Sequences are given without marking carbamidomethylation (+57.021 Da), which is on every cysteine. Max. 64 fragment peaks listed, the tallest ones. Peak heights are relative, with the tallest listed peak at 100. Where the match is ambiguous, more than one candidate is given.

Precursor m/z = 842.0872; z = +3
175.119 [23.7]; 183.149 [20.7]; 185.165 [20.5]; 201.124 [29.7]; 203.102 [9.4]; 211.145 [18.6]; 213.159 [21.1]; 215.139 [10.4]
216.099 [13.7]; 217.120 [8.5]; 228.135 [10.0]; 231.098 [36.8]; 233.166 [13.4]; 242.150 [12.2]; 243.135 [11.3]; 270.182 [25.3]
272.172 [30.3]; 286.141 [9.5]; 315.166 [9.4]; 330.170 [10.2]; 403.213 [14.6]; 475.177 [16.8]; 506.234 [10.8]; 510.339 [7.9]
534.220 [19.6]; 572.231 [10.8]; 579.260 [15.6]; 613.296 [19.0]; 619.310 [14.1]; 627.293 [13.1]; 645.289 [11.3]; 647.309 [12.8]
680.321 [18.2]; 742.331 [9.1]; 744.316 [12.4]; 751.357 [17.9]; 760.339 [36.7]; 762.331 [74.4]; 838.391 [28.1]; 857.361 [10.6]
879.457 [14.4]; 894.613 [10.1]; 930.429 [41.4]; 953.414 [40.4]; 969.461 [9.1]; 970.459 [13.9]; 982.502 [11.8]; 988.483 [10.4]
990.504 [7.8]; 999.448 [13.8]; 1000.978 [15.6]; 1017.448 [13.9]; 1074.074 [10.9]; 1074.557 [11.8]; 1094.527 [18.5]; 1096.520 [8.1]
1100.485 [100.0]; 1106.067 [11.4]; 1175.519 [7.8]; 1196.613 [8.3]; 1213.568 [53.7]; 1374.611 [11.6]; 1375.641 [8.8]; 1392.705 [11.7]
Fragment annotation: 175.12 is y1, 272.17 is y2, 403.21 is y3, 680.32 is y5, 751.36 is y6, 838.39 is y7, 953.41 is y8, 1100.49 is y9, 1213.57 is y10, 231.10 is b2, 330.17 is b3, 203.10 is a2, 270.18 is int(LVG)
Match: TEVPLVGSVESNVIFDSANYMPR
Probability: 99%
Calculated monoisotopic mass: 2523.2315 Da
Explained intensity: 35%
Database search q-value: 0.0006
Observed mass: 2523.240 Da
Stretches of unproven order: T1-E2, P4-V13, N19-Y20

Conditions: The material is from Danio rerio. Experimental condition: material: regenerating mandible tissue. enzyme=trypsin. What were the spectra measured on? Q Exactive HF. The software merged each recognised isotope cluster into one peak at charge 1.